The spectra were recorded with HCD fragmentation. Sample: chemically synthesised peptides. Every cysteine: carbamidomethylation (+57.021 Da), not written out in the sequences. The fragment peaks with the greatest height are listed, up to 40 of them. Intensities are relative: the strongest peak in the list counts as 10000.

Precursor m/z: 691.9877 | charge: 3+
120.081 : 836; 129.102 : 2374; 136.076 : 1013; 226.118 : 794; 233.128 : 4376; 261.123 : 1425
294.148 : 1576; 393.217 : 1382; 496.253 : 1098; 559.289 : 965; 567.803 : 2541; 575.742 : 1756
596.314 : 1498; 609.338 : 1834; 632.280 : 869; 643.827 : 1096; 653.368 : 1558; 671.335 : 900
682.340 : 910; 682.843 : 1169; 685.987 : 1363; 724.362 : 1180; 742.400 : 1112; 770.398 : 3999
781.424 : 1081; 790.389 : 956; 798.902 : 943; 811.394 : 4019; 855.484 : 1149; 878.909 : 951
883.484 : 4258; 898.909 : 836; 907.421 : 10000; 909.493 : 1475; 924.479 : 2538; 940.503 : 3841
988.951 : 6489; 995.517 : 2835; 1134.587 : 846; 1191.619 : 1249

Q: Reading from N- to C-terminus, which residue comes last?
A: R (arginine).

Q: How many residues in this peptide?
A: 18 residues long.

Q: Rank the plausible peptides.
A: PYGCQQCGKALSDLSSFR
Match probability: 0.99
Next best: nothing close

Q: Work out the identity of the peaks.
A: 120.081 (immonium F), 136.076 (immonium Y), 233.128 (a2), 261.123 (b2), 496.253 (y4), 575.742 (b10++), 609.338 (y5), 632.280 (b11++), 685.987 (prec-H2O+++), 724.362 (y6), 811.394 (y7), 878.909 (y15++), 898.909 (y16-NH3++), 907.421 (y16++), 924.479 (y8), 988.951 (y17++), 995.517 (y9)

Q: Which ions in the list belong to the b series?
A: b2, b10 and b11.

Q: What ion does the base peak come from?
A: That peak, m/z 907.421, is y16++: the last 16 residues (GCQQCGKALSDLSSFR), charge 2+.

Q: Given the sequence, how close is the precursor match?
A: The error is +0.2 ppm relative to the theoretical m/z of 691.9875.

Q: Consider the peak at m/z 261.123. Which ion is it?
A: The ion observed at m/z 261.123 is b2. It represents the first 2 residues (PY), charge 1+.